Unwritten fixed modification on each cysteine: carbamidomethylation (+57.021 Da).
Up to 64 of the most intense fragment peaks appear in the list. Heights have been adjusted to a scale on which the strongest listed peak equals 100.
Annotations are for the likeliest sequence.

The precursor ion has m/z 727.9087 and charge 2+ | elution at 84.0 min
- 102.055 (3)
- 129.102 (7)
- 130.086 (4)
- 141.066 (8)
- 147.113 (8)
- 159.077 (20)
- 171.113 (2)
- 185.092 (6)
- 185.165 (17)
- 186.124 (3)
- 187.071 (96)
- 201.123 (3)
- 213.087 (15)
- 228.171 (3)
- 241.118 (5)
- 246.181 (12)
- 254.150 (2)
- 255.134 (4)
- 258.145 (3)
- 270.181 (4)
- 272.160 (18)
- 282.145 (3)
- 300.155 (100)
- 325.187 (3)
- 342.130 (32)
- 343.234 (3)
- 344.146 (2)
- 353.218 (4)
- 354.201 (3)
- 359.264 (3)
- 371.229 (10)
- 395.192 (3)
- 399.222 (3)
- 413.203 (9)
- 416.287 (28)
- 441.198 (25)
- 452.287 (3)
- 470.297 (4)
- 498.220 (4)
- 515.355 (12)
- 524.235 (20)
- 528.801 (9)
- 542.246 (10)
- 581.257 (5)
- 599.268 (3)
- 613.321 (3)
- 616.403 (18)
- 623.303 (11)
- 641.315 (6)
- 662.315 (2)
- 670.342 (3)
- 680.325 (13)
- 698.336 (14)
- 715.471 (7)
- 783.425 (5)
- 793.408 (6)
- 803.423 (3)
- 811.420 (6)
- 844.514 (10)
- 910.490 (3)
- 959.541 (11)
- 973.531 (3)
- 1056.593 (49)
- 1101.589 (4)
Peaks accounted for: 147.11 = y1 +K, 246.18 = y2 +V, 359.26 = y3 +I, 416.29 = y4 +G, 515.36 = y5 +V, 616.40 = y6 +T, 715.47 = y7 +V, 844.51 = y8 +E, 959.54 = y9 +D, 1056.59 = y10 +P, 528.80 = y10^2, 187.07 = b2 +GE, 300.16 = b3 +L, 399.22 = b4 +V, 129.10 = y1-H2O, 130.09 = y1-NH3, 228.17 = y2-H2O, 282.15 = b3-H2O, 159.08 = a2, 272.16 = a3, 371.23 = a4, 171.11 = internal-GI, 185.09 = internal-PD-CO, 201.12 = internal-VT, 213.09 = internal-PD, 258.15 = internal-TVG, 270.18 = internal-VGI, 342.13 = internal-PDE, 344.15 = internal-DEV, 441.20 = internal-VPDE, 542.25 = internal-PDEVT, 641.32 = internal-PDEVTV, 102.06 = imm(E)
Best match: GELVPDEVTVGIVK
Confidence: very high, 99%
Alternatives: none
Modified residues: none | Formula: C65H111N15O22 | Theoretical neutral mass: 1453.8028 Da | Precursor error: +0.0 ppm | Explained intensity: 75% | Cleavages seen: 12 of 13 | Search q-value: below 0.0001 | Protein match: Adenylate kinase (adk, P65201) | Precursor neutral mass: 1453.803 Da

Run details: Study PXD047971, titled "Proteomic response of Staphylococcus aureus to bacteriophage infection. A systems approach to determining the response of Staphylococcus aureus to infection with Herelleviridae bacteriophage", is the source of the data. This sample is of Staphylococcus aureus origin. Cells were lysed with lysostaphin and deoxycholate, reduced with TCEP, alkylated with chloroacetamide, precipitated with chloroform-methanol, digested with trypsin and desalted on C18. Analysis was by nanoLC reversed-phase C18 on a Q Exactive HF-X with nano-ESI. Sample conditions: strain: SA191REV (sequence type 239); material: cells; medium: LB. enzyme=trypsin.